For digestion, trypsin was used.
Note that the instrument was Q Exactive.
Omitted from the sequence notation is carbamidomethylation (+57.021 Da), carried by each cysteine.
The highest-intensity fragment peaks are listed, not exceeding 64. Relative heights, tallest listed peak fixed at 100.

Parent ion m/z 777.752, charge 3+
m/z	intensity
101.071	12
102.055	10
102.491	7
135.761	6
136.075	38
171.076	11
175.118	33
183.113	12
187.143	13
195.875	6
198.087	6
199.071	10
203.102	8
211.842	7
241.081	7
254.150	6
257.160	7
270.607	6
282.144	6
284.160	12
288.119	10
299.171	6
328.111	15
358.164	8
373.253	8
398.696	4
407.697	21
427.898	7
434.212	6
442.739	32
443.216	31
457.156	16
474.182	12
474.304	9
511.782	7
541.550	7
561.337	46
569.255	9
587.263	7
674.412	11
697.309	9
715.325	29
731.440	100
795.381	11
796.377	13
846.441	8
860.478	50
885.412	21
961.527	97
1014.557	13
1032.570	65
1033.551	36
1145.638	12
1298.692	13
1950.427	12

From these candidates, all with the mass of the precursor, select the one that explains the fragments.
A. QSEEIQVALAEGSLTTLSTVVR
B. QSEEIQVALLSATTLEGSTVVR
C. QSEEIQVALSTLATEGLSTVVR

Choose C, QSEEIQVALSTLATEGLSTVVR. b and y ions matched in the spectrum: 8 for A, 9 for B and 13 for C.

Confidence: 0.99
Ion assignments: {"175.118": "y1", "373.253": "y3", "474.304": "y4", "561.337": "y5", "674.412": "y6", "731.440": "y7", "860.478": "y8", "961.527": "y9", "1032.570": "y10", "1145.638": "y11", "474.182": "b4", "587.263": "b5", "715.325": "b6", "257.160": "y2-17", "1014.557": "y10-18", "198.087": "b2-18", "199.071": "b2-17", "328.111": "b3-17", "457.156": "b4-17", "569.255": "b5-18", "697.309": "b6-18", "796.377": "b7-18", "101.071": "a1", "288.119": "internal TEG", "299.171": "internal QVA", "102.055": "Imm-E"}